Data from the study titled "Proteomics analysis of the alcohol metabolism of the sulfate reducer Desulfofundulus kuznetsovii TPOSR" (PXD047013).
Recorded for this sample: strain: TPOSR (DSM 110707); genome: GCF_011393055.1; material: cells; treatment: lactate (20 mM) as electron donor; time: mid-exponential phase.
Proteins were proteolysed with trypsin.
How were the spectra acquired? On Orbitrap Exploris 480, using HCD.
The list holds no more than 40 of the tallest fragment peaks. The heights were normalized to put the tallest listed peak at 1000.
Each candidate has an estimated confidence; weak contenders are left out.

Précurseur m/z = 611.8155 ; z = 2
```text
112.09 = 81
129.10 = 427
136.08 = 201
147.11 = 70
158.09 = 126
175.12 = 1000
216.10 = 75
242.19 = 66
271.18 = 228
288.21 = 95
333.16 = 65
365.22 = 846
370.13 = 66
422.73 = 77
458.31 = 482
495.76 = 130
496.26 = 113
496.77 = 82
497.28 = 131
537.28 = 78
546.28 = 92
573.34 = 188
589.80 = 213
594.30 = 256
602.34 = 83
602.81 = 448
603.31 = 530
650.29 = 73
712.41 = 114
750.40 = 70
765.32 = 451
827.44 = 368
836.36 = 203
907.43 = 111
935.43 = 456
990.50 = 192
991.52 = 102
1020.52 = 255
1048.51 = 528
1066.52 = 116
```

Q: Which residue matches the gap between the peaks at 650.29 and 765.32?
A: Between the peaks lies a gap of 115.03, matching aspartate (D), for which the residue mass is 115.03.

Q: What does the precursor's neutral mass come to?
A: In daltons, 1221.616, from (m/z − 1.00728) × 2.

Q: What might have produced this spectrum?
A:
1. GGTYDRDAVLR, almost certain

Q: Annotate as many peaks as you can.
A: immonium R-NH3 = 112.09 | immonium Y = 136.08 | y1-NH3 = 158.09 | y1 = 175.12 | b3 = 216.10 | y2-NH3 = 271.18 | y2 = 288.21 | y6(2+) = 365.22 | y7(2+) = 422.73 | y4 = 458.31 | y8-NH3(2+) = 495.76 | y9-NH3(2+) = 546.28 | y5 = 573.34 | precursor-H2O(2+) = 602.81 | b6 = 650.29 | y6-NH3 = 712.41 | b7 = 765.32 | y7-NH3 = 827.44 | b8 = 836.36 | a9 = 907.43 | b9 = 935.43 | y8-NH3 = 990.50 | b10 = 1048.51